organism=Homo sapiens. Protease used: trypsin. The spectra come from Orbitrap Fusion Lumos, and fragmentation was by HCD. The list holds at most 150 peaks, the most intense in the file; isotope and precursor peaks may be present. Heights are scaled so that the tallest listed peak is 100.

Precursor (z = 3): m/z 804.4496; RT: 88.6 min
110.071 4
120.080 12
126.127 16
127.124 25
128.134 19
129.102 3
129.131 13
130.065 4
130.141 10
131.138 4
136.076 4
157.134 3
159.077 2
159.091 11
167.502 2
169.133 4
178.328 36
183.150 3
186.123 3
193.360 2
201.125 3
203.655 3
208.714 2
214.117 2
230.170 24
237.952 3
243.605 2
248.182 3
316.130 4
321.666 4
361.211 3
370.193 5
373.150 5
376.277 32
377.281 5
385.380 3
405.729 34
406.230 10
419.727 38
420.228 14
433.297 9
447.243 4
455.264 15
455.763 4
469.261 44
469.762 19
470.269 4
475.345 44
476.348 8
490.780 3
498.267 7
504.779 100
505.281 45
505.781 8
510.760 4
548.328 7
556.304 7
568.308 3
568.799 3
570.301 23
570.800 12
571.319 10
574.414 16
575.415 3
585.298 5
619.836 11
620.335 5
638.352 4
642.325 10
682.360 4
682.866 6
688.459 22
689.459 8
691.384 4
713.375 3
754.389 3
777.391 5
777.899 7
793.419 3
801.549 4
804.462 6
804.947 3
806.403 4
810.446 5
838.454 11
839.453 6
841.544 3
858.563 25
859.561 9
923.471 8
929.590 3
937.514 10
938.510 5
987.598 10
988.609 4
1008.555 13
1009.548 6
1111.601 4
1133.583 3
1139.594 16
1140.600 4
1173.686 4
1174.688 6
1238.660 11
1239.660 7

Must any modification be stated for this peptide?
Yes. The peptide carries the following: a TMT 6/10/11-plex tag on the N-terminus and a TMT 6/10/11-plex tag on K18.

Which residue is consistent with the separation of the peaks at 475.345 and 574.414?
The residue matching the gap of 99.069 is valine (V), residue mass 99.068.

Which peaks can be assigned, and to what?
504.779 (b8 2+); 505.281 (b8 2+ isotope); 469.261 (b7 2+); 475.345 (y2); 419.727 (b6 2+); 376.277 (y1); 127.124 (reporter); 858.563 (y6); 230.170 (tag ion); 570.301 (b9 2+); 688.459 (y4); 128.134 (reporter); 469.762 (b7 2+ isotope); 1139.594 (b9); 126.127 (reporter); 574.414 (y3); 420.228 (b6 2+ isotope); 1008.555 (b8); 129.131 (reporter); 570.800 (b9 2+ isotope); 619.836 (b10 2+); 159.091 (immonium W); 838.454 (b6); 1238.660 (b10); 642.325 (b4); 130.141 (reporter); 987.598 (y7); 937.514 (b7); 859.561 (y6 isotope); 505.781 (b8 2+ 2nd isotope); 476.348 (y2 isotope); 689.459 (y4 isotope); 498.267 (b2); 1239.660 (b10 isotope); 777.899 (b12 2+ isotope); 839.453 (b6 isotope); 1174.688 (y8 isotope); 810.446 (a6); 585.298 (b3); 373.150 (internal WEG); 620.335 (b10 2+ isotope); 377.281 (y1 isotope); 938.510 (b7 isotope); 370.193 (b5 2+); 777.391 (b12 2+); 1140.600 (b9 isotope); 321.666 (b4 2+); 1173.686 (y8); 316.130 (internal WE); 131.138 (reporter); 801.549 (y5); 988.609 (y7 isotope); 110.071 (immonium H); 1111.601 (a9); 361.211 (b1); 575.415 (y3 isotope); 186.123 (internal NV-CO); 841.544 (y6-NH3); 214.117 (internal NV)

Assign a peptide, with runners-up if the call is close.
{"(tmt)-MHSGPVVAMVWEGLNVVK(tmt)": 0.99}

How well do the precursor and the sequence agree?
Theory gives m/z 804.4496; the error is then 0.0 ppm.

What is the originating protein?
Nucleoside diphosphate kinase A (NME1, P15531), residues 68 to 85; it is shared, with other genes numbering 1.

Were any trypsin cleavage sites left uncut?
No, none.

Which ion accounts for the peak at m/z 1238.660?
The ion b10 accounts for m/z 1238.660: the first 10 residues (MHSGPVVAMV), charge 1+.